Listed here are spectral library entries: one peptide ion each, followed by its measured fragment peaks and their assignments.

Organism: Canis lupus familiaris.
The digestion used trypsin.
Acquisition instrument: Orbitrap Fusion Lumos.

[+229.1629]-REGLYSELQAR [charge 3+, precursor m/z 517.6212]
101.071	6	immonium Q
102.055	9	immonium E
110.071	7	?
115.086	7	?
136.075	63	immonium Y
147.977	100	?
158.092	23	y1-NH3
164.426	6	?
175.119	41	y1
176.597	6	?
193.640	6	b1 2+
217.082	12	int SE
229.130	10	y2-NH3
229.395	6	?
230.059	13	?
230.170	28	cleaved tag
242.415	7	?
244.163	8	?
246.156	8	y2
258.054	25	?
267.987	7	?
272.674	7	?
286.671	12	b3 2+
339.177	7	?
343.212	7	b4 2+
357.124	18	?
369.246	7	?
374.215	15	y3
376.275	21	?
399.894	8	?
424.743	12	b5 2+
433.297	17	?
436.230	14	?
468.263	13	b6 2+
473.327	7	?
487.298	48	y4
498.285	11	b2-NH3
527.317	8	?
532.367	15	?
555.309	42	b3-NH3
598.279	7	?
600.358	14	?
616.342	21	y5
640.397	15	?
657.425	25	a4
668.393	42	b4-NH3
679.434	18	?
685.419	7	b4
703.374	52	y6
728.380	11	?
820.486	13	?
831.465	7	b5-NH3
845.460	8	?
866.438	14	y7
908.537	10	?
1034.585	18	?
1036.551	15	y9
1064.558	58	b7
1177.641	24	b8
1194.676	9	?
1242.973	8	?
1305.705	9	b9
1395.737	21	?
1510.954	7	?
Match confidence: confident, 99%

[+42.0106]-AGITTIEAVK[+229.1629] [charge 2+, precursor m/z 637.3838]
136.075	2	?
143.117	10	int GI-CO
171.076	4	b2
171.113	2	int GI
173.149	5	?
176.160	3	?
185.092	11	int TT-H2O
186.152	3	?
197.128	3	int IT-H2O
203.102	2	int TT
215.139	7	int IT
230.170	48	cleaved tag
243.134	4	int IE
248.182	2	?
252.170	4	?
254.149	9	int GIT-H2O
256.165	44	a3
272.160	10	int GIT
280.165	2	?
284.160	61	b3
298.176	6	?
314.171	2	int IEA
331.139	10	?
337.186	3	?
344.181	3	int TIE
349.149	2	?
355.198	3	?
365.238	8	?
367.197	24	b4-H2O
375.274	2	?
376.276	94	y1
385.208	19	b4
393.233	10	?
424.219	2	?
445.230	2	int TTIE
450.235	49	?
468.245	29	b5-H2O
474.752	2	?
475.344	55	y2
486.254	2	b5
489.360	9	?
528.301	2	?
546.381	64	y3
556.298	4	?
581.330	10	b6-H2O
599.339	2	b6
602.445	10	?
619.303	3	?
657.414	13	y4-H2O
671.324	23	?
675.424	100	y4
717.469	3	?
784.411	5	?
788.508	28	y5
880.534	5	?
889.556	21	y6
897.489	2	?
898.494	7	b9
954.580	4	?
990.603	17	y7
1044.602	7	?
1101.623	3	?
1115.637	7	?
1118.646	21	?
Match confidence: confident, 99%

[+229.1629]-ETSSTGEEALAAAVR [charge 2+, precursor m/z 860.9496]
102.419	10	?
105.522	11	?
110.855	11	?
111.565	10	?
112.979	10	?
124.377	13	?
137.527	13	?
147.958	30	?
147.968	53	?
147.978	64	?
147.988	27	?
147.996	17	?
148.005	14	?
169.655	13	?
172.970	13	?
175.118	45	y1
187.071	18	int GE
192.430	15	?
193.000	15	?
193.203	14	?
225.670	14	?
230.170	100	cleaved tag
252.097	17	?
253.888	16	?
295.123	15	?
331.216	35	a1
345.223	18	y3
357.052	20	?
359.212	65	b1
392.526	15	?
433.800	17	?
460.260	32	b2
516.740	18	?
525.746	24	?
561.261	22	?
578.315	19	?
600.380	18	y6
671.420	42	y7
701.681	17	?
735.375	39	b5
838.942	21	?
851.948	30	precursor-H2O 2+
921.432	35	b7
986.529	30	y10
1050.480	48	b8
1087.572	30	y11
1121.518	80	b9
1174.609	28	y12
1198.498	21	?
1261.637	28	y13
1305.635	36	b11
1362.686	72	y14
1491.726	18	?
1563.778	28	?
1565.779	86	?
Match confidence: confident, 99%